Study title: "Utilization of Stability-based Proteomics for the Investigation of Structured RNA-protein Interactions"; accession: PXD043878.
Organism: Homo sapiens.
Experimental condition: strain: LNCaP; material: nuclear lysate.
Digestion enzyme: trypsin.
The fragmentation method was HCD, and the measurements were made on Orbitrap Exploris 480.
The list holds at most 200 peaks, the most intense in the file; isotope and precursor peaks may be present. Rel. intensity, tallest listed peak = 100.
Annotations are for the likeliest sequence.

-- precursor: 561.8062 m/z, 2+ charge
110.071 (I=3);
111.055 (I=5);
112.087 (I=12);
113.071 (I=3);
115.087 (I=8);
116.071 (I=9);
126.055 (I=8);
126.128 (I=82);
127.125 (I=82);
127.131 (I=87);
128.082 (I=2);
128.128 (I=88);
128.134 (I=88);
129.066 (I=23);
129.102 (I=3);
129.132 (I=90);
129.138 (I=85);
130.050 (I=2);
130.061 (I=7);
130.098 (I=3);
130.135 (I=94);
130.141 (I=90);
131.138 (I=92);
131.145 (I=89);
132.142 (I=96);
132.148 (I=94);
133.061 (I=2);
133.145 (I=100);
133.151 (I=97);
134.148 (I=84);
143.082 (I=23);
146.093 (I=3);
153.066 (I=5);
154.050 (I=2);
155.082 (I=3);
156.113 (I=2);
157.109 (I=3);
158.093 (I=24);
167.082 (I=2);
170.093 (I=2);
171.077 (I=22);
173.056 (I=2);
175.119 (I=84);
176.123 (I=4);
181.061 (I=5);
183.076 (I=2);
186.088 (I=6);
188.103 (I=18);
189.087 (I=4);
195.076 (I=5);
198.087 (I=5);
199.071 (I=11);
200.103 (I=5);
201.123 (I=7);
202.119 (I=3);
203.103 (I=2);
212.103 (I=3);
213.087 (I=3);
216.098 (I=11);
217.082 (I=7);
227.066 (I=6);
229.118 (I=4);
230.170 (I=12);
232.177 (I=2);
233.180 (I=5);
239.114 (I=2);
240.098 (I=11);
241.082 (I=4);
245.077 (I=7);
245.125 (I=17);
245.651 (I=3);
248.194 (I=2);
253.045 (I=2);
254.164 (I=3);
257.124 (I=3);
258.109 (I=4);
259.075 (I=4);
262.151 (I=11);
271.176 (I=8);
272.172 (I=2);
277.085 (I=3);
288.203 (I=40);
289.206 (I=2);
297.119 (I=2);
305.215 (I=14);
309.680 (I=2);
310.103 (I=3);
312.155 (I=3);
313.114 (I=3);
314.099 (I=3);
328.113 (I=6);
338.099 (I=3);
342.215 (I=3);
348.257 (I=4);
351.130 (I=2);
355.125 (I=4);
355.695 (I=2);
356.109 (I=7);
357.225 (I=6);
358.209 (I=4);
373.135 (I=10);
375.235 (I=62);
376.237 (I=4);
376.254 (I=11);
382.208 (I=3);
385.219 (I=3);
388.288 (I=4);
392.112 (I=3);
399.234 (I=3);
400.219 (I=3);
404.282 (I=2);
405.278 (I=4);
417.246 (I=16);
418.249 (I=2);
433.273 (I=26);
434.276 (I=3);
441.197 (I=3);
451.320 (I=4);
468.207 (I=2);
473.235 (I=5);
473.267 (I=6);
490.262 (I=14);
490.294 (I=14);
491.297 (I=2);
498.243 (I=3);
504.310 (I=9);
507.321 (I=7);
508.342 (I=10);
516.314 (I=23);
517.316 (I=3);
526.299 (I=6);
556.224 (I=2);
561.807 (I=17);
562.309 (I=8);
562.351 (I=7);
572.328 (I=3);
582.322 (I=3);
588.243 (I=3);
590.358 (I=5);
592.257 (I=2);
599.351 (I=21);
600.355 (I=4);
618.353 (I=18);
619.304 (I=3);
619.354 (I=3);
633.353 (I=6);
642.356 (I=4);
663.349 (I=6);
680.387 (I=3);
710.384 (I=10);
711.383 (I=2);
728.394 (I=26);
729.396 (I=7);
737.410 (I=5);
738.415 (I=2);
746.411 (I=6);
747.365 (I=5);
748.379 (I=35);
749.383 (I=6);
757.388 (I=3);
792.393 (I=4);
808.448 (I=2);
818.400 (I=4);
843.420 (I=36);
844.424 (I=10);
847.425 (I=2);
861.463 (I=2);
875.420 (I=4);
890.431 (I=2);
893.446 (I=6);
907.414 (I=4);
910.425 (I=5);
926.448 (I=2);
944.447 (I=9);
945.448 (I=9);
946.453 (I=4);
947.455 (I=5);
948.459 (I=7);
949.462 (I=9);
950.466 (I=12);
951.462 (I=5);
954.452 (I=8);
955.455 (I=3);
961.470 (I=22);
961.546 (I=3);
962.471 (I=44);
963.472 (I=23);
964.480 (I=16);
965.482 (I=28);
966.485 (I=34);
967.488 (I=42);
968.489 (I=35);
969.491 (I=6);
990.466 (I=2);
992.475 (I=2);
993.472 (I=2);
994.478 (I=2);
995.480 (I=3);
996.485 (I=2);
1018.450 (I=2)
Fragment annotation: 175.119 -> y1+, 262.151 -> y2+, 375.235 -> y3+, 490.262 -> y4+, 619.304 -> y5+, 747.365 -> y6+, 376.254 -> b1+, 504.310 -> b2+, 633.353 -> b3+, 748.379 -> b4+, 861.463 -> b5+, 157.109 -> y1-H2O+, 158.093 -> y1-NH3+, 245.125 -> y2-NH3+, 357.225 -> y3-H2O+, 358.209 -> y3-NH3+, 473.235 -> y4-NH3+, 348.257 -> a1+, 561.807 -> prec++, 355.125 -> int QED-H2O, 373.135 -> int QED, 112.087 -> imm R-NH3, 305.215 -> whole tag, 126.128 -> tag reporter, 127.125 -> tag reporter, 127.131 -> tag reporter, 128.128 -> tag reporter, 128.134 -> tag reporter, 129.132 -> tag reporter, 129.138 -> tag reporter, 130.135 -> tag reporter, 130.141 -> tag reporter, 131.138 -> tag reporter, 131.145 -> tag reporter, 132.142 -> tag reporter, 132.148 -> tag reporter, 133.145 -> tag reporter, 133.151 -> tag reporter, 134.148 -> tag reporter, 176.123 -> y1+ isotope, 376.237 -> y3+ isotope, 562.309 -> prec++ isotope, 749.383 -> b4+ isotope
Top candidate: [+304.2071]-AQEDISR (99%)
Elemental formula: C40[13C]7H80N12[15N]2O17 | Mass error: -2.0 ppm | Cleavages seen: 6 of 6 | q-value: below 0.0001 | Precursor neutral mass: 1121.598 Da